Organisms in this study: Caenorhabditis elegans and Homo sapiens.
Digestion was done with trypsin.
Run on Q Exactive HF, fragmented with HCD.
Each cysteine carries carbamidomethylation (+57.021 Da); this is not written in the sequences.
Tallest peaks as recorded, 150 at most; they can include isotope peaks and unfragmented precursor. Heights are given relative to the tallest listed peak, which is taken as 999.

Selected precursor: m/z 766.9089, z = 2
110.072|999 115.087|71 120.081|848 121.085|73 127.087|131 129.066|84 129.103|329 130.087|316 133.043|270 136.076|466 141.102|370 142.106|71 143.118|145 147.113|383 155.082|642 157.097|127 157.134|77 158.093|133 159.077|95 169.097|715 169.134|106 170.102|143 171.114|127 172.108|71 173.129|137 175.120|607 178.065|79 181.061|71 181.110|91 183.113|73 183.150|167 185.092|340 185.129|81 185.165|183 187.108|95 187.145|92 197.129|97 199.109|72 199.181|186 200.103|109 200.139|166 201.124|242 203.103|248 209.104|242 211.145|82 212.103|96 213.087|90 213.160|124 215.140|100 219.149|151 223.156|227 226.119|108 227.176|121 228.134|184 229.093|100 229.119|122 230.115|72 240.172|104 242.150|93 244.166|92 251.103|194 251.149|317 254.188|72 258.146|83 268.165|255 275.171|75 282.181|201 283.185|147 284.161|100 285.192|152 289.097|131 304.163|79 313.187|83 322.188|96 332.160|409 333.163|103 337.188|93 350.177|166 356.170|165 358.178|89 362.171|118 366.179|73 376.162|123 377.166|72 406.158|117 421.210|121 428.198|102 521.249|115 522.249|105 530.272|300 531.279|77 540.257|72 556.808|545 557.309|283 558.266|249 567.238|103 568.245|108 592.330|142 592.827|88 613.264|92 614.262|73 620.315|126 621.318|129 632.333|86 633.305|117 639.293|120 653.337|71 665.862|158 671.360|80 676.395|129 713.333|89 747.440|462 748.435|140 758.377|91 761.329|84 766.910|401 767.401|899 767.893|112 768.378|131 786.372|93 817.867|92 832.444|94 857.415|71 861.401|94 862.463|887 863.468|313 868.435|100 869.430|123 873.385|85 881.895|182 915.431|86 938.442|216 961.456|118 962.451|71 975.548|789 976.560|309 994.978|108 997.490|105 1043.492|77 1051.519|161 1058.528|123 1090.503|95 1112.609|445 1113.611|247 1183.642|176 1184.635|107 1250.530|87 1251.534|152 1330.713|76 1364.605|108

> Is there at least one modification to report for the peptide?
Modifications to report: none.

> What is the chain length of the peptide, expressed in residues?
It contains 14 residues.

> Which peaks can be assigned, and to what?
175.12 (y1), 676.40 (y6), 747.44 (y7), 862.46 (y8), 975.55 (y9), 1112.61 (y10), 556.81 (y10 2+), 1183.64 (y11), 592.33 (y11 2+), 1330.71 (y12), 665.86 (y12 2+), 203.10 (b2), 350.18 (b3), 421.21 (b4), 558.27 (b5), 671.36 (b6), 786.37 (b7), 857.42 (b8), 158.09 (y1-NH3), 185.09 (b2-H2O), 332.16 (b3-H2O), 540.26 (b5-H2O), 653.34 (b6-H2O), 521.25 (b10-H2O 2+), 530.27 (a5), 766.91 (precursor 2+), 322.19 (internal AHL), 356.17 (internal FAH), 366.18 (internal HLD), 110.07 (immonium H), 120.08 (immonium F), 121.09 (immonium F iso1), 333.16 (b3-H2O iso1), 531.28 (a5 iso1), 557.31 (y10 2+ iso1), 592.83 (y11 2+ iso1), 863.47 (y8 iso1), 976.56 (y9 iso1), 1113.61 (y10 iso1), 1184.64 (y11 iso1)

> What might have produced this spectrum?
TTFAHLDATTVLSR
Confidence in the match: high

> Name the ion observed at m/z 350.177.
The annotation at m/z 350.177 is b3, which stands for the first 3 residues (TTF), charge 1+.

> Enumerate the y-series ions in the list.
y1, y6, y7, y8, y9, y10, y11 and y12.